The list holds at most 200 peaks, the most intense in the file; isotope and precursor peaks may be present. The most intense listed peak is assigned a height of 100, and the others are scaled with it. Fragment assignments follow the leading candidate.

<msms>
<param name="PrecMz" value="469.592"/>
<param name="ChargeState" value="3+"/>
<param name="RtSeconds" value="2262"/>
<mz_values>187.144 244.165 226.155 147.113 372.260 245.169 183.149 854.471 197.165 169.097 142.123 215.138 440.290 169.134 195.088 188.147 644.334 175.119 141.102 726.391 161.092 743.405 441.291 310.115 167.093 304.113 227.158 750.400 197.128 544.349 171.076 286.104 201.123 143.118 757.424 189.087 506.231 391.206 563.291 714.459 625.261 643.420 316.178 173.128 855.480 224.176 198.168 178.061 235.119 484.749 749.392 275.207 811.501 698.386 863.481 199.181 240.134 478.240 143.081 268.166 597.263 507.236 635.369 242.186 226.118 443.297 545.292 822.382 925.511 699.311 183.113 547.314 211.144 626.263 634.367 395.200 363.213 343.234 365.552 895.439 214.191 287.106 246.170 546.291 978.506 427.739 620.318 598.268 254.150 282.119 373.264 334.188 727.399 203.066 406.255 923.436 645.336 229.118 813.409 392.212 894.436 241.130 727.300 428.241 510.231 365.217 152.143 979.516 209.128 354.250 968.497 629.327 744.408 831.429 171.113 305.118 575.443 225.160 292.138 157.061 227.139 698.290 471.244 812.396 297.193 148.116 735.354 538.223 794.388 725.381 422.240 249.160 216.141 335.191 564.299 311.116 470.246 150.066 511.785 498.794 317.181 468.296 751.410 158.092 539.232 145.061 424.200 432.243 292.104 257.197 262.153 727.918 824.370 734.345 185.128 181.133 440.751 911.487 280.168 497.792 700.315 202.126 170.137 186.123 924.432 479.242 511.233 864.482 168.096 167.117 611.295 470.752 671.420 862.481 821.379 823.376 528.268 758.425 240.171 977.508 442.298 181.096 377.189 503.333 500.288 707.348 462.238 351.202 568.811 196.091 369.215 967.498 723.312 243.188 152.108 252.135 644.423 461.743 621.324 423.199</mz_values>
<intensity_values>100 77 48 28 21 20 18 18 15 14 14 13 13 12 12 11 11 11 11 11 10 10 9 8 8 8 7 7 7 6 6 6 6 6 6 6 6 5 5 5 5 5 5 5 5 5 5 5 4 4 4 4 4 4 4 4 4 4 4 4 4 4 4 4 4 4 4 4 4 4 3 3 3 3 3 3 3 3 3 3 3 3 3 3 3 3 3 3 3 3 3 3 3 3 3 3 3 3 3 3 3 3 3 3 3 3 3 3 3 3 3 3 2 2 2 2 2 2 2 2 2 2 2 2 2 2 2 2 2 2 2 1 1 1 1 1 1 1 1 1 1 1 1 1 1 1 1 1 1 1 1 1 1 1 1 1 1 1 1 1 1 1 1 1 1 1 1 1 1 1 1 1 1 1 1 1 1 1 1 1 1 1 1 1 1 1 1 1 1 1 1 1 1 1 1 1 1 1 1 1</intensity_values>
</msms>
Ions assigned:
y1+ +K: 147.113
y2+ +P: 244.165
y4+ +PV: 440.290
y6+ +GH: 634.367
y7+ +D: 749.392
y8+ +L: 862.481
y9+ +D: 977.508
b2+ +KI: 242.186
b3+ +T: 343.234
b5+ +SD: 545.292
y2-H2O+: 226.155
y2-NH3+: 227.139
b2-H2O+: 224.176
b2-NH3+: 225.160
b5-NH3+: 528.268
a2+: 214.191
y1+ 13C: 148.116
y2-H2O+ 13C: 227.158
b2+ 13C: 243.188
y2+ 13C: 245.169
y2+ 13C2: 246.170
Candidate: KITSDLDGHPVPK (99%)
Chemical formula: C62H103N17O20 | Matched intensity: 24% | Backbone bonds with an ion: 9 of 12 | Protein match: Transketolase (TKT, A0A9L0SW60) | Protein's organism: Equus caballus | Observed mass: 1405.754 Da | Residues whose order the peaks leave open: K1-I2, G8-H9, P10-V11
Likely interfering peptide: TIPITREEKPAVTAPKK/4 at m/z 470.53, with b2+ 215.138, y2+ 275.207, y3+ 372.260, y4+ 443.297, y5+ 544.349, y8+ 811.501

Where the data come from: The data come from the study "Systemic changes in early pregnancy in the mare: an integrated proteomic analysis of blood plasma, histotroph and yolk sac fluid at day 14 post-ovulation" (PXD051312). This one is from Equus caballus. Digestion of the proteins employed trypsin. Peptide fragmentation: HCD.